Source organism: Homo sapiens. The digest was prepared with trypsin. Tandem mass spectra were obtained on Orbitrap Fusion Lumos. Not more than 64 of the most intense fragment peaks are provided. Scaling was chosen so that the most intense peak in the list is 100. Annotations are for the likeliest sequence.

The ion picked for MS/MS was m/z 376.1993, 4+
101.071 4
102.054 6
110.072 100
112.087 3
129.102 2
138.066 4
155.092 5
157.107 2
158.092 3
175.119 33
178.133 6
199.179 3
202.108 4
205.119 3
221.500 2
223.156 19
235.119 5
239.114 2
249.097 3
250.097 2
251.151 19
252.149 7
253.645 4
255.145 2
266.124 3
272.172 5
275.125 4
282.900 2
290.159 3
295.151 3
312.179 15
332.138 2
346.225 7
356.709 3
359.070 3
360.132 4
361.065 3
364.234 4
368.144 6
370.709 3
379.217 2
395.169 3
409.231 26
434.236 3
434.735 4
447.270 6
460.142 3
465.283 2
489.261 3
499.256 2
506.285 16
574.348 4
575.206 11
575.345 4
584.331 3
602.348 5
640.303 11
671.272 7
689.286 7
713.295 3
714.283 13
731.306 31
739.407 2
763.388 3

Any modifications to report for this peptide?
No.

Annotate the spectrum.
175.119 y1 +R | 312.179 y2 +H | 409.231 y3 +P | 205.119 y3^2 | 506.285 y4 +P | 253.645 y4^2 | 763.388 y6 +QE | 251.151 b2 +HL | 364.234 b3 +I | 465.283 b4 +T | 602.348 b5 +H | 739.407 b6 +H | 434.236 b7^2 +Q | 158.092 y1-NH3 | 295.151 y2-NH3 | 489.261 y4-NH3 | 346.225 b3-H2O | 447.270 b4-H2O | 584.331 b5-H2O | 223.156 a2 | 574.348 a5 | 235.119 internal-PH | 239.114 internal-TH | 266.124 internal-HQ | 275.125 internal-HH | 395.169 internal-HQE | 101.071 Imm-Q | 102.054 Imm-E | 110.072 Imm-H | 112.087 Imm-R-NH3

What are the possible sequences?
1. HLITHHQEPPHR, probability 0.99